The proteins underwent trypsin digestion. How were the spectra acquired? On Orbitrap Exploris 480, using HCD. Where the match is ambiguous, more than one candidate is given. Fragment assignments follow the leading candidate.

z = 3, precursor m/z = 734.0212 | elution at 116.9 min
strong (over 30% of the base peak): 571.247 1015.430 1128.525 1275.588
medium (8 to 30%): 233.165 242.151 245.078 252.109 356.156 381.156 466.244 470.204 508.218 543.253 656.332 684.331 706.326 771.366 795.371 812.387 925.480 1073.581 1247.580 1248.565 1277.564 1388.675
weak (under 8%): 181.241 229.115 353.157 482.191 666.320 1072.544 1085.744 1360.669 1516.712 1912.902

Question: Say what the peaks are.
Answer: 356.16 y3; 470.20 y5; 571.25 y6; 684.33 y7; 812.39 y8; 925.48 y9; 1072.54 y10; 543.25 b5; 656.33 b6; 771.37 b7; 1015.43 b9; 508.22 b9++; 1128.53 b10; 1275.59 b11; 1388.68 b12; 1516.71 b13; 666.32 y7-H2O; 795.37 y8-NH3; 1360.67 a12; 242.15 int LQ; 245.08 int DE; 252.11 int GGH; 353.16 int TGGH

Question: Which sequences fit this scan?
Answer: ARGEELDEDLFLQLTGGHEA [secure, 99%]